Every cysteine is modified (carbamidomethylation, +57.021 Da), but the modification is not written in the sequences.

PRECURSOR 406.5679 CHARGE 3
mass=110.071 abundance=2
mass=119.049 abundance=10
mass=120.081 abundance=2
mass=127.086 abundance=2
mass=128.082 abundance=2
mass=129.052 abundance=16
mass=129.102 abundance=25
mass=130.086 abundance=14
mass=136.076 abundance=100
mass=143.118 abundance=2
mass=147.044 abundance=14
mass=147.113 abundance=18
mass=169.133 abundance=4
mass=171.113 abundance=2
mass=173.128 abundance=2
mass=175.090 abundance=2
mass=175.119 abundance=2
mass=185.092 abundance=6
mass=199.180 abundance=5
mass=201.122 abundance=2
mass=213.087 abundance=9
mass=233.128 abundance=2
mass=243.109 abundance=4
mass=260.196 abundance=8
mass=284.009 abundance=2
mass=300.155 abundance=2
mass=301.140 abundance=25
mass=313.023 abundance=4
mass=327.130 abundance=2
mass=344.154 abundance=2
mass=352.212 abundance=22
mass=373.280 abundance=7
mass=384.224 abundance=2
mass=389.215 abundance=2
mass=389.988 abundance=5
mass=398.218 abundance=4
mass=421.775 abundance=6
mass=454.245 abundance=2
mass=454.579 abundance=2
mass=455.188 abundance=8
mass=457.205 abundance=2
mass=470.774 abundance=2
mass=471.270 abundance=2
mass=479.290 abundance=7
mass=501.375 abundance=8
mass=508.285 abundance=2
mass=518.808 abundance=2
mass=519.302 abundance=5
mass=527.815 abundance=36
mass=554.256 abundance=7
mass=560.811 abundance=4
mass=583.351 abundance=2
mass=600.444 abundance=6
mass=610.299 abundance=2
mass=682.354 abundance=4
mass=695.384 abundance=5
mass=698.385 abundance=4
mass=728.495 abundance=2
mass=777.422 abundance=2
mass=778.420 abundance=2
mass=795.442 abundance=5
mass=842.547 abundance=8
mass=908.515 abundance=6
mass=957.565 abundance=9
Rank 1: YPDNQVKLLK (99%)
Modifications: none; Chemical formula: C56H92N14O16; Calculated monoisotopic mass: 1216.6816 Da; Intensity explained: 68%; Organism: Homo sapiens; Observed mass: 1216.682 Da; Order not fixed by the main ion series: none
Annotation: 129.10 = y1-H2O | 130.09 = y1-NH3 | 136.08 = imm(Y) | 147.11 = y1 | 185.09 = PD-CO internal | 213.09 = PD internal | 233.13 = a2 | 243.11 = NQ internal | 260.20 = y2 | 327.13 = PDN internal | 352.21 = y9^3+ | 373.28 = y3 | 421.78 = y7^2+ | 455.19 = PDNQ internal | 457.21 = DNQV internal | 470.77 = y8-NH3^2+ | 479.29 = y8^2+ | 501.38 = y4 | 518.81 = y9-H2O^2+ | 519.30 = y9-NH3^2+ | 527.82 = y9^2+ | 554.26 = PDNQV internal | 600.44 = y5 | 682.35 = PDNQVK internal | 728.50 = y6 | 842.55 = y7 | 957.57 = y8

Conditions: Source organism: Homo sapiens. Digestion: trypsin. Tandem mass spectra were obtained by HCD.